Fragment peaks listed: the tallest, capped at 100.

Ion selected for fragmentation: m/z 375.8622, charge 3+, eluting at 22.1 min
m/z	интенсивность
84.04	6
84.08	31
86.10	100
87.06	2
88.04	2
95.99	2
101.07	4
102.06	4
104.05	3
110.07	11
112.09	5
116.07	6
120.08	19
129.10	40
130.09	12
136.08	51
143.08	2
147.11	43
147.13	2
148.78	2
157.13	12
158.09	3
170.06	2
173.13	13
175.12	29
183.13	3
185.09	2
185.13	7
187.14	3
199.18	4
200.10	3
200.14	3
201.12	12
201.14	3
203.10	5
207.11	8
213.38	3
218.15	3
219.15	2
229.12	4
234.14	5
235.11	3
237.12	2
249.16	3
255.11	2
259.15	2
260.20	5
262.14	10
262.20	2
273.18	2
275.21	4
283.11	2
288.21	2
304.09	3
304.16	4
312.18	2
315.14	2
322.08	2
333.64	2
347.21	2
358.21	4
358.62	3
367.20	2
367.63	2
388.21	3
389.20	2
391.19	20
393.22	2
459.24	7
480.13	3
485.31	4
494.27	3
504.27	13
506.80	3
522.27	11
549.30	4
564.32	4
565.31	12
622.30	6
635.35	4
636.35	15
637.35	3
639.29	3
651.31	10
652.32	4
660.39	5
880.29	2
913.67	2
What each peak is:
- 84.04: imm. E-H2O
- 84.08: imm. K-NH3
- 86.10: imm. L/I
- 101.07: imm. Q
- 102.06: imm. E
- 104.05: imm. M
- 112.09: imm. R-NH3
- 136.08: imm. Y
- 158.09: y1-NH3
- 175.12: y1
- 304.16: y2
- 388.21: b3
- 391.19: y3
- 459.24: b4
- 504.27: y4
- 622.30: b5
Leading candidate: KMQAYLSER
Certainty: confident, 99%
Calculated monoisotopic mass: 1124.5648 Da
Cleavages seen: 6 of 8
Order not fixed by the main ion series: K1-Q3

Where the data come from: organism=Maribacter sp. MAR_2009_72. Conditions of this sample: strain: MAR_2009_72 (DSM 29384); material: cells; medium: HaHa_100V with 0.3 g/L casamino acids; treatment: galactose; dose: 2 g/L; time: harvest at OD600 0.25. The proteins underwent trypsin digestion. Acquisition details: instrument Q Exactive HF, fragmentation HCD.